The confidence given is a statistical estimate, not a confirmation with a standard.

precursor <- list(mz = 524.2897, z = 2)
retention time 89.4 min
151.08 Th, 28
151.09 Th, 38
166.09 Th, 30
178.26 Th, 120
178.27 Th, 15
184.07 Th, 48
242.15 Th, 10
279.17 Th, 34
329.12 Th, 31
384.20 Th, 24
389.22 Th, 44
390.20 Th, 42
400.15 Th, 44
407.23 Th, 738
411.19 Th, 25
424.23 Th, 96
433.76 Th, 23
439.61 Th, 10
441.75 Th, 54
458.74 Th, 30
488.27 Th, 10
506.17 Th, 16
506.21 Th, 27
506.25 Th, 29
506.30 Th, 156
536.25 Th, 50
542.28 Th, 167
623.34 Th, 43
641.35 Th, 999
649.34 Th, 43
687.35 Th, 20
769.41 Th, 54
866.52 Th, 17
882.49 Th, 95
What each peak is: 166.09 = y1, 279.17 = y2, 407.23 = y3, 506.30 = y4, 542.28 = b5, 641.35 = b6, 769.41 = b7, 882.49 = b8, 389.22 = y3-H2O, 390.20 = y3-NH3, 411.19 = b4-H2O, 623.34 = b6-H2O, 242.15 = internal QL
Best match: EEVALVQLF
Probability correct: 99%
Chemical formula: C49H78N10O15 | Explained intensity: 76% | Backbone bonds with an ion: 4 of 8 | Taxon: Homo sapiens | Precursor neutral mass: 1046.565 Da | Residues the ladder does not order: E1-L5

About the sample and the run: The sample analysed here came from Homo sapiens. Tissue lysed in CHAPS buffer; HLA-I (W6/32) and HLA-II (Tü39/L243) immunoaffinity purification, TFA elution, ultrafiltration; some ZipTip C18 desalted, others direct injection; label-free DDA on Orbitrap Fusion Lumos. Recorded for this sample: material: brain tumor tissue; clinical group: medulloblastoma; extract: HLA class I immunoprecipitation (W6/32). Data were acquired on peptides that had not been treated with a protease. Note that the data were acquired on Orbitrap Fusion Lumos with CID fragmentation.